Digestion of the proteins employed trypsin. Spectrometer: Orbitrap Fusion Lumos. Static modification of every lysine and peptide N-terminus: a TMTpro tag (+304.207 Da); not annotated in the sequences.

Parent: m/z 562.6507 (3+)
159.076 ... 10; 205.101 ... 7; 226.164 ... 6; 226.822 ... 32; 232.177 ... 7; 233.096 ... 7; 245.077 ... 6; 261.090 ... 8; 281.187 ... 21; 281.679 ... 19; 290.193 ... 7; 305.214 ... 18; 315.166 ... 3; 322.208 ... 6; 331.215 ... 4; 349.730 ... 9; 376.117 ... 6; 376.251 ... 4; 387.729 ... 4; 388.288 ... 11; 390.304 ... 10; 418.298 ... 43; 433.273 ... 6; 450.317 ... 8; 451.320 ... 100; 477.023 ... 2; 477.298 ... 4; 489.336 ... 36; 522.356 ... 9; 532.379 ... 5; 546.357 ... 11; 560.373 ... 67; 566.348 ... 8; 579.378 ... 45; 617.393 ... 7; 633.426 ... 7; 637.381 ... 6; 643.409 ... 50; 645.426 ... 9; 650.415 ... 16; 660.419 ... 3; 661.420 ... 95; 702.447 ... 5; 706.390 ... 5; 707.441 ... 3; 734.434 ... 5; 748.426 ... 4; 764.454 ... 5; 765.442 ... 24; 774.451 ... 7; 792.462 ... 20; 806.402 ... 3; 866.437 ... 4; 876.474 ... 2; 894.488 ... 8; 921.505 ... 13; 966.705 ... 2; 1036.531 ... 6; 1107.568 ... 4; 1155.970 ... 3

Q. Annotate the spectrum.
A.
y1	451.320
y1(2+)	226.164
y2	579.378
y2(2+)	290.193
y3	650.415
y4	765.442
y5	894.488
b1	418.298
b2	489.336
b3	560.373
b4	661.420
b5	792.462
b6	921.505
b7	1036.531
b8	1107.568
y2-NH3(2+)	281.679
y5-H2O	876.474
b4-H2O	643.409
b5-H2O	774.451
a1	390.304
a3	532.379
a4	633.426
internal TM-CO	205.101
internal TM	233.096
internal EN[+0.9840]	245.077
internal ME	261.090
internal MEN[+0.9840]	376.117
whole tag	305.214

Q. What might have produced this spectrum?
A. IAATMEN[+0.9840]AQK
Assignment confidence: confident

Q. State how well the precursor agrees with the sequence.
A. The calculated m/z comes out at 562.6511, for an error of -0.7 ppm.

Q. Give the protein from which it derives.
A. Maltose/maltodextrin-binding periplasmic protein (malE, P0AEX9, Escherichia coli), residues 343 to 352.

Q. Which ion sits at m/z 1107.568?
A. Assignment for m/z 1107.568: b8, i.e. the first 8 residues (IAATMENA), charge 1+.